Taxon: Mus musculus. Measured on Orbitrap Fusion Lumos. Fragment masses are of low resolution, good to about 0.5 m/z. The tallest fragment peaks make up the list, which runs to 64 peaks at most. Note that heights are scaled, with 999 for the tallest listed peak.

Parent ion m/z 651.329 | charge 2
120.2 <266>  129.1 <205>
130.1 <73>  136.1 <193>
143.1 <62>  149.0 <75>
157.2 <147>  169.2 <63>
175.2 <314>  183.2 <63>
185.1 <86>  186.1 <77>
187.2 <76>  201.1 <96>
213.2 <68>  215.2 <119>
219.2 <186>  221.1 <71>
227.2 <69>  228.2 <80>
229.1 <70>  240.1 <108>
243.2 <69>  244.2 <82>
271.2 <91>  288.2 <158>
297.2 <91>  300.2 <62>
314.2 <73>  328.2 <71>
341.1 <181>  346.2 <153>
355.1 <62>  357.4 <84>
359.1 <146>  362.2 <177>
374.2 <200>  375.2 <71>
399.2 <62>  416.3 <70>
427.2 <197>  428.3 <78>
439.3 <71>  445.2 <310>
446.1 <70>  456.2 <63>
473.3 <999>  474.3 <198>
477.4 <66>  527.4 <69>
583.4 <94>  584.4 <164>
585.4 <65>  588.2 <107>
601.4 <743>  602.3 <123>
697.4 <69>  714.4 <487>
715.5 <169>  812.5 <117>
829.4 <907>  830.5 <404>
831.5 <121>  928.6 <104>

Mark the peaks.
ion	m/z
y1	175.2
y2	288.2
y3	416.3
y4	473.3
y5	601.4
y6	714.4
y7	829.4
y8	928.6
b2	227.2
b3	374.2
b5	588.2
y1-H2O	157.2
y2-NH3	271.2
y3-NH3	399.2
y5-NH3	584.4
y6-NH3	697.4
a3	346.2
a4	445.2
y7-NH3 or b7-NH3	812.5
immonium F	120.2
b3 isotope	375.2
y4 isotope	474.3
y5-NH3 isotope	585.4
y5 isotope	602.3
y6 isotope	715.5
y7 isotope	830.5

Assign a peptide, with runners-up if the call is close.
[Ammonia-loss]-QDFVDLQGQLR - confident